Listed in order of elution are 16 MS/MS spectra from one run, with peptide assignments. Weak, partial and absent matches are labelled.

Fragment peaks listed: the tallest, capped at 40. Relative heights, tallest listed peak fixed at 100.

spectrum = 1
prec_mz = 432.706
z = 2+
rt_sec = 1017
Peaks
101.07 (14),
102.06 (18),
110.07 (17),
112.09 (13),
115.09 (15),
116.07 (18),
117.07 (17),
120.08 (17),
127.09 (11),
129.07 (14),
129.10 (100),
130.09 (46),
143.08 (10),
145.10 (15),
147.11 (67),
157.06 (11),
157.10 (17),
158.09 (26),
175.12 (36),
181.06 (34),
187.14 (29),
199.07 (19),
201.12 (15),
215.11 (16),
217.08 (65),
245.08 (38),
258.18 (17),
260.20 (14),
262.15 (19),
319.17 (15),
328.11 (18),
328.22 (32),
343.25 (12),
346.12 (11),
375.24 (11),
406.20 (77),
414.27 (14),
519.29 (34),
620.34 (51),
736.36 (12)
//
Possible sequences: {"DETISSGR": "fairly high"}
PTMs: none
Molecular formula: C33H57N11O16
Theoretical neutral mass: 863.3985 Da
Residues the ladder does not order: D1-E2, S6-G7
Peak assignments: 102.06 imm E | 112.09 imm R-17 | 158.09 y1-17 | 175.12 y1 | 215.11 y2-17 | 217.08 a2 | 245.08 b2 | 319.17 y3 | 328.11 b3-18 | 346.12 b3 | 406.20 y4 | 519.29 y5 | 620.34 y6

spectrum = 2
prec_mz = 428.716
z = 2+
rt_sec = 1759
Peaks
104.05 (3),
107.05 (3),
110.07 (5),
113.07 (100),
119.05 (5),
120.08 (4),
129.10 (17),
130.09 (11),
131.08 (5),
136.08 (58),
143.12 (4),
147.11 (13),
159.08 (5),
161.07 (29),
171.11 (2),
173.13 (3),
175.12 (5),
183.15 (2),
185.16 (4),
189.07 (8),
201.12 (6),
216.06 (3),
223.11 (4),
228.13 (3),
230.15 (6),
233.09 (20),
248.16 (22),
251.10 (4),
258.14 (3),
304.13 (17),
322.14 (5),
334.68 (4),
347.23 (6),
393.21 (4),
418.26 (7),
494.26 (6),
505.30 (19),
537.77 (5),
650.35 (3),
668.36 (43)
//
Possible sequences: {"GMYSAVTK": "high"}
PTMs: none
Molecular formula: C37H61N9O12S
Theoretical neutral mass: 855.4160 Da
Residues the ladder does not order: G1-M2
Peak assignments: 104.05 imm M | 129.10 y1-18 | 130.09 y1-17 | 131.08 int. SA-28 | 136.08 imm Y | 143.12 int. AV-28 | 147.11 y1 | 159.08 int. SA | 161.07 a2 | 171.11 int. AV | 189.07 b2 | 201.12 y4-17^2 | 223.11 int. YS-28 | 230.15 y2-18 | 233.09 int. YS-18 | 248.16 y2 | 251.10 int. YS | 258.14 int. SAV | 304.13 int. YSA-18 | 322.14 int. YSA | 334.68 y6^2 | 347.23 y3 | 418.26 y4 | 505.30 y5 | 650.35 y6-18 | 668.36 y6

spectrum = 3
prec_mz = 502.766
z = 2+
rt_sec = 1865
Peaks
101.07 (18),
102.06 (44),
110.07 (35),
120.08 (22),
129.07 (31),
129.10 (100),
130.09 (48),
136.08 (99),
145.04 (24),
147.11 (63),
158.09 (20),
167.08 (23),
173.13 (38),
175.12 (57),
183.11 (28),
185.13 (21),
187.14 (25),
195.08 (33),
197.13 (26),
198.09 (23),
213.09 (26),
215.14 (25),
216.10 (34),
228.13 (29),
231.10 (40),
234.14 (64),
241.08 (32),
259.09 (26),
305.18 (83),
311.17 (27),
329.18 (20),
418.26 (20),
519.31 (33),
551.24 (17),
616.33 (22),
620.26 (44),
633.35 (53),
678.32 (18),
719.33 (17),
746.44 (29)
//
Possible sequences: no peptide assigned

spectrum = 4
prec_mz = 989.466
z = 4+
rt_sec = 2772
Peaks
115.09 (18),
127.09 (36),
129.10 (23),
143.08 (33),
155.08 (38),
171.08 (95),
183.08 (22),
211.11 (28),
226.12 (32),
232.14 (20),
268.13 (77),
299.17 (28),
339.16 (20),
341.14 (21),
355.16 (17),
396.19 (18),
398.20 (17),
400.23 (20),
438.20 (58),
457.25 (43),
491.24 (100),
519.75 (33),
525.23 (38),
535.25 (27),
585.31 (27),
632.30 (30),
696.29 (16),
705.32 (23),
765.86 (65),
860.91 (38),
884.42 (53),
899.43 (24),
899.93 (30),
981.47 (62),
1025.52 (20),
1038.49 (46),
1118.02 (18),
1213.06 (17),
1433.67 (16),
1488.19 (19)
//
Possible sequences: unidentified

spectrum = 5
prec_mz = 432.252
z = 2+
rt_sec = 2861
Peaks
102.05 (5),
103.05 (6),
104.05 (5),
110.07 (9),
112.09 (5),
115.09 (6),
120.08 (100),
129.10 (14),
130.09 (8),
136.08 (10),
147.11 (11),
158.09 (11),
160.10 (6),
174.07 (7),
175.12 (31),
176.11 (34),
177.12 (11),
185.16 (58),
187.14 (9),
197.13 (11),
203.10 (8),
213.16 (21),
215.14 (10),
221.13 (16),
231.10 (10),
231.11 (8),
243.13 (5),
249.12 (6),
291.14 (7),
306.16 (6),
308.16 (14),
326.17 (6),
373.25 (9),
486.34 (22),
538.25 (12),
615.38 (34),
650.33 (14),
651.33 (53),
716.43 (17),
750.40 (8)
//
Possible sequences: {"FTELVVR": "fairly high"}
PTMs: none
Molecular formula: C40H66N10O11
Theoretical neutral mass: 862.4913 Da
Residues the ladder does not order: none
Peak assignments: 102.05 imm E | 112.09 imm R-17 | 120.08 imm F | 158.09 y1-17 | 175.12 y1 | 221.13 a2 | 231.11 b2-18 | 249.12 b2 | 373.25 y3 | 486.34 y4 | 615.38 y5 | 716.43 y6

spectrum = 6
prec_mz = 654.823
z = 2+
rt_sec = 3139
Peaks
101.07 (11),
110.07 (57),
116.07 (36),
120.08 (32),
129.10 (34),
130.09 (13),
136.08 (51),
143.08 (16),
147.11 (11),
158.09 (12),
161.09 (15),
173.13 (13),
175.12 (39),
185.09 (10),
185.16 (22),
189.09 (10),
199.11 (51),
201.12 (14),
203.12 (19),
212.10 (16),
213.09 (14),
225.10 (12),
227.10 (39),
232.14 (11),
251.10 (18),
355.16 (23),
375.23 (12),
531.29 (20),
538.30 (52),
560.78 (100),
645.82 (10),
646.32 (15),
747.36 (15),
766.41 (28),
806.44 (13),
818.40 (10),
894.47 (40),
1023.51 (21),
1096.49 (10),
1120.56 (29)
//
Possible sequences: {"STPEQLDYSIR": "fairly high"}
PTMs: none
Molecular formula: C56H89N15O21
Theoretical neutral mass: 1307.6357 Da
Residues the ladder does not order: S1-T2, L6-D7, S9-I10
Peak assignments: 101.07 imm Q | 136.08 imm Y | 158.09 y1-17 | 161.09 a2 | 173.13 int. SI-28 | 175.12 y1 | 189.09 b2 | 199.11 int. TP | 201.12 int. SI | 227.10 int. PE | 251.10 int. YS | 355.16 int. PEQ | 375.23 y3 | 538.30 y4 | 560.78 y9^2 | 645.82 p-18^2 | 646.32 p-17^2 | 766.41 y6 | 894.47 y7 | 1023.51 y8 | 1120.56 y9

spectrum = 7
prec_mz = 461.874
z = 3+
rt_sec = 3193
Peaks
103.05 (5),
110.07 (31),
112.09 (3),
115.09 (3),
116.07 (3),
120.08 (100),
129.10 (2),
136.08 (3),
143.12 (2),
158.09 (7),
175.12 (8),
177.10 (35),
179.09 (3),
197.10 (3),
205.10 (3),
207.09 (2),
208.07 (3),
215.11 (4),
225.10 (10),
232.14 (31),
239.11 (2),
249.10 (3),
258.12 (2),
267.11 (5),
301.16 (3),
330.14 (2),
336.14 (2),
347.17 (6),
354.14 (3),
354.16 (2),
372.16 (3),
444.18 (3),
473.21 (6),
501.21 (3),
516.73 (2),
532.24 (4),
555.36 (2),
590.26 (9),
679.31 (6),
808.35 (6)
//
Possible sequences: no reliable match

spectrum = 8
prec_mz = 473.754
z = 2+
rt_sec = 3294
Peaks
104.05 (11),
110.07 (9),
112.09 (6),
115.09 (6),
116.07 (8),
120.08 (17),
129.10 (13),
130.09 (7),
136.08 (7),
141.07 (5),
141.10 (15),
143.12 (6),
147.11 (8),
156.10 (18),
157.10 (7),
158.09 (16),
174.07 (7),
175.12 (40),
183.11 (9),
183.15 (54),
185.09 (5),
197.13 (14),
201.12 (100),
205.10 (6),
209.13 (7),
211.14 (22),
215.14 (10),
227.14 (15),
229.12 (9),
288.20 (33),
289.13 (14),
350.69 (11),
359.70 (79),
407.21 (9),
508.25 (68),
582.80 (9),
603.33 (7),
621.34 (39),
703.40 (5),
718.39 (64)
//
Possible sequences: {"DIPLTTMR": "fairly high"}
PTMs: none
Molecular formula: C40H71N11O13S
Theoretical neutral mass: 945.4954 Da
Residues the ladder does not order: D1-I2, T6-M7
Peak assignments: 104.05 imm M | 112.09 imm R-17 | 158.09 y1-17 | 175.12 y1 | 183.15 int. IP-28 | 197.13 int. LT-18 | 201.12 a2 | 211.14 int. IP | 215.14 int. LT | 229.12 b2 | 289.13 y2-17 | 350.69 y6-18^2 | 359.70 y6^2 | 407.21 y3 | 508.25 y4 | 603.33 y5-18 | 621.34 y5 | 718.39 y6

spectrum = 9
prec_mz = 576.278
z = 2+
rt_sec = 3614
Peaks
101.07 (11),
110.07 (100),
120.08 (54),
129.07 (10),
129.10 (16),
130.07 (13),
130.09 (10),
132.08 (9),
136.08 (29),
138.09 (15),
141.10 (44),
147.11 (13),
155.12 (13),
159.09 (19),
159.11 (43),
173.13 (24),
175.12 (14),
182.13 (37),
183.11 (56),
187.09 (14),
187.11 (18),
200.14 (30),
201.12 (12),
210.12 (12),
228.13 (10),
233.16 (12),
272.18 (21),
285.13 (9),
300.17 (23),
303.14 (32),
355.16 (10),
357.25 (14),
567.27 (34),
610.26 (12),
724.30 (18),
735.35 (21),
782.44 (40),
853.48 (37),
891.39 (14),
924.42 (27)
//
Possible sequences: {"LFANWETDR": "very low"}
Peak assignments: 120.08 imm F | 159.09 imm W | 175.12 y1 | 233.16 a2 | 567.27 p-18^2 | 891.39 y7

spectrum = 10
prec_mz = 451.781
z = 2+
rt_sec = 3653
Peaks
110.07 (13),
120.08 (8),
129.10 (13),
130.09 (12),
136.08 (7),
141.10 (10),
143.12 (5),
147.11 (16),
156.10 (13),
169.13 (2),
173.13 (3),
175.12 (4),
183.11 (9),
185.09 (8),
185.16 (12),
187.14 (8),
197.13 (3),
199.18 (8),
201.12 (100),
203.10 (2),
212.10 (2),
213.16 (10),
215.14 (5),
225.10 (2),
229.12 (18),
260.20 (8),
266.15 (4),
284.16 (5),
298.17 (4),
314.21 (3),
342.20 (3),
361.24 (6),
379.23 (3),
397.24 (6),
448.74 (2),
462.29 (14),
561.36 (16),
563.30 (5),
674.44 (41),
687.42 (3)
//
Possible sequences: {"DILVTTLK": "fairly high"}
PTMs: none
Molecular formula: C41H75N9O13
Theoretical neutral mass: 901.5484 Da
Residues the ladder does not order: D1-I2
Peak assignments: 129.10 y1-18 | 130.09 y1-17 | 147.11 y1 | 185.09 int. TT-18 | 185.16 int. LV-28 | 187.14 int. TL-28 | 197.13 int. TL-18 | 201.12 a2 | 203.10 int. TT | 213.16 int. LV | 215.14 int. TL | 229.12 b2 | 260.20 y2 | 314.21 a3 | 342.20 b3 | 361.24 y3 | 462.29 y4 | 561.36 y5 | 674.44 y6

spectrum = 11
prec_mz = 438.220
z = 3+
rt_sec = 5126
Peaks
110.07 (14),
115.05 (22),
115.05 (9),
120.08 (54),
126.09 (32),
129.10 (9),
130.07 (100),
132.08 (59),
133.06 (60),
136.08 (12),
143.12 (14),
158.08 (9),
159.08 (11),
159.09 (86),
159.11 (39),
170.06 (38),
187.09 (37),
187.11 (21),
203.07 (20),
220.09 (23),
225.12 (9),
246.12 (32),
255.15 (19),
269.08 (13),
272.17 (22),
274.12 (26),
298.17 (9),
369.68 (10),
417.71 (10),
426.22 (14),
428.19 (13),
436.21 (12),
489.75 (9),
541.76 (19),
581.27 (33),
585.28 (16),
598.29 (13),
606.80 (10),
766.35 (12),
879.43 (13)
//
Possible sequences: none found

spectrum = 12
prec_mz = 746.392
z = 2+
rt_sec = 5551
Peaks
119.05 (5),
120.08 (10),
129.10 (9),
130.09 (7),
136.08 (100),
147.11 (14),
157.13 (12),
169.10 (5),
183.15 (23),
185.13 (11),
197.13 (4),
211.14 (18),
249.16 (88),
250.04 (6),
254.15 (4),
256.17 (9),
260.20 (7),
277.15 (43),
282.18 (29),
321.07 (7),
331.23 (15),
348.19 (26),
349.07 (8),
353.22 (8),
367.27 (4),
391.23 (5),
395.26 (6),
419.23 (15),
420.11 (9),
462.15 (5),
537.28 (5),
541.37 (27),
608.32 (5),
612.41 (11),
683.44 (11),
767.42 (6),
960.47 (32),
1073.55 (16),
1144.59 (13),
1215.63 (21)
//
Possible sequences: unidentified

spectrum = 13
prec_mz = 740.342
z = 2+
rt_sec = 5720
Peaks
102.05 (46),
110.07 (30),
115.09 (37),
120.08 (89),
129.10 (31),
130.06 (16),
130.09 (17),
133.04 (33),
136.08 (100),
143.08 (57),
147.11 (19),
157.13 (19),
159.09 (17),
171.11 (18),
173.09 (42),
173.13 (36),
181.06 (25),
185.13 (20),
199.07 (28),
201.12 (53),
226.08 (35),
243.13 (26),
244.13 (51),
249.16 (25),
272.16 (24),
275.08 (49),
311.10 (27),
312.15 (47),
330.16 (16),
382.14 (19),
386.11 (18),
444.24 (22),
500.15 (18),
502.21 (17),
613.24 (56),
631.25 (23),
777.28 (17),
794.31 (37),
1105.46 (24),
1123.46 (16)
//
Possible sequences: unassigned

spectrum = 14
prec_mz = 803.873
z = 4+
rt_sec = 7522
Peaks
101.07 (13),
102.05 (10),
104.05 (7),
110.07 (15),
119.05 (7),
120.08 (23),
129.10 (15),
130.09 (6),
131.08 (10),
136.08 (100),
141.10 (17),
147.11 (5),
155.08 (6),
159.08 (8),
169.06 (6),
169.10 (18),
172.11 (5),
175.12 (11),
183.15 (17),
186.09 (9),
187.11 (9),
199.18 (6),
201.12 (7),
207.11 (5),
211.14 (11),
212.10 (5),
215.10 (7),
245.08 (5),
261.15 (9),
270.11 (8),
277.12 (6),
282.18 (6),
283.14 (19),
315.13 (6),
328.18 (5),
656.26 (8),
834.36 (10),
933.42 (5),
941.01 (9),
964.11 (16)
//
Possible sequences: no peptide assigned

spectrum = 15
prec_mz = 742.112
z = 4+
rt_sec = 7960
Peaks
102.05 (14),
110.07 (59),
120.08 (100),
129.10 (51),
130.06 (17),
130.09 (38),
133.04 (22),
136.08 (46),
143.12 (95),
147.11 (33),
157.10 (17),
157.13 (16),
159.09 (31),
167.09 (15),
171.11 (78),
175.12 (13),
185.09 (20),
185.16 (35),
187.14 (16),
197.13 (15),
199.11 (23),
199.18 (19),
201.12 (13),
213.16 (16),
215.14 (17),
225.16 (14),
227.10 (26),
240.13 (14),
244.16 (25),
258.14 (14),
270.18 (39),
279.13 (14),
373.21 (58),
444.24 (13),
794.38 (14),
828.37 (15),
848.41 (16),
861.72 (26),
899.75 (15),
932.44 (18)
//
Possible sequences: {"AVVLTTGGFSC[+57.0215]DHSKEDSLLQEFAPEK": "fairly high"}
PTMs: carbamidomethylation on C11
Molecular formula: C129H201N33O45S
Theoretical neutral mass: 2964.4175 Da
Residues the ladder does not order: A1-V2, T5-L20, Q21-F23, P25-E26
Peak assignments: 102.05 imm E | 110.07 imm H | 120.08 imm F | 129.10 y1-18 | 130.09 y1-17 | 133.04 imm C(cam) | 143.12 a2 | 147.11 y1 | 171.11 b2 | 185.16 int. VL-28 | 187.14 int. LT-28 | 197.13 int. LT-18 | 199.11 int. PE-28 | 201.12 int. SL | 213.16 int. VL | 215.14 int. LT | 227.10 int. PE | 258.14 y2-18 | 270.18 b3 | 373.21 y3 | 444.24 y4 | 848.41 y7 | 861.72 y23^3 | 932.44 y25^3

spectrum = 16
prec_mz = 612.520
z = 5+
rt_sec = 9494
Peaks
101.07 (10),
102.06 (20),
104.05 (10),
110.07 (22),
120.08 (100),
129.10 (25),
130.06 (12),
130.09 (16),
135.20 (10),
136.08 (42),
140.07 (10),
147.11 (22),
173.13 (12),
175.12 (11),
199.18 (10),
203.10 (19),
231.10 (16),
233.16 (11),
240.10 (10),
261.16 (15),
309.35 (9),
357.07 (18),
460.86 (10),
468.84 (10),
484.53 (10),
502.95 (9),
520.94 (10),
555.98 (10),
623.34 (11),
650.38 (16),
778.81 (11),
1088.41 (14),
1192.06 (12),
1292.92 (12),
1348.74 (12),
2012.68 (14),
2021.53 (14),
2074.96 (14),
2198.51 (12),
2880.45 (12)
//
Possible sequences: no reliable match

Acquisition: Sample organism: Brugia malayi. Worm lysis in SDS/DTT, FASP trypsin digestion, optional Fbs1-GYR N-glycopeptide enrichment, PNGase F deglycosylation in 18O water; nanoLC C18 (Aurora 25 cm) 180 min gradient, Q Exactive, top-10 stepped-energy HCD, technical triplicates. Recorded for this sample: material: microfilariae; time: microfilariae; treatment: PNGase F deglycosylation in 18O water; extract: total tryptic peptides (no enrichment). Enzyme: trypsin. Spectra were acquired by HCD fragmentation; the instrument was Q Exactive.